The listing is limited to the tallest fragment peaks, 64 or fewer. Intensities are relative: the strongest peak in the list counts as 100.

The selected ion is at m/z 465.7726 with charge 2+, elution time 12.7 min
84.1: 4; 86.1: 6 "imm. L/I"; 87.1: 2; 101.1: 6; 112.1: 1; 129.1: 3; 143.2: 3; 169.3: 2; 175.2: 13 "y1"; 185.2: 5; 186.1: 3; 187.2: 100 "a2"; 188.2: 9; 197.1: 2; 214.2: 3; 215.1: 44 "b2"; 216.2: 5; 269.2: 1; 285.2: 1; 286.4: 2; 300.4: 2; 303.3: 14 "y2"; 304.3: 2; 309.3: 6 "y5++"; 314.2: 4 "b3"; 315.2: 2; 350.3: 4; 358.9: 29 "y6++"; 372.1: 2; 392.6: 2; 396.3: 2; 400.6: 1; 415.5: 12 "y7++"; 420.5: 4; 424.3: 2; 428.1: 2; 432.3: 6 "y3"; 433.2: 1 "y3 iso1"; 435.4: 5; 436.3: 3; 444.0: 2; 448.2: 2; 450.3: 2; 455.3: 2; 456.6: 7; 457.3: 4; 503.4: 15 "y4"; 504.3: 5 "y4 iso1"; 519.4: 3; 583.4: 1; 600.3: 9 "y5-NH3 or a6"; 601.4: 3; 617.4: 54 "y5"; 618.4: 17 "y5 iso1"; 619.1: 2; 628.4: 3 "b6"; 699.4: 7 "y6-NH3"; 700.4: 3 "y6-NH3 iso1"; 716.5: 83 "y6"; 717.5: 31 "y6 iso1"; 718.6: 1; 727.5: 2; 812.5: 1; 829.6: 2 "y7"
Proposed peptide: TLVNAEKR
Confidence in the match: 99%
Error: +1.3 ppm
Intensity explained: 80%
Bond coverage: 7 of 7
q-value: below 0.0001
Protein: Ribosomal protein RPS15A (RPS15A, A0A125YJX2)
Location: 114-121
Organism: Toxoplasma gondii

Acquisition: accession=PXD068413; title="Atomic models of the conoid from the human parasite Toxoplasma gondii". The sample comes from Toxoplasma gondii. Cleaved with trypsin. Source instrument: Orbitrap Eclipse. Fragment m/z values are accurate only to about 0.5.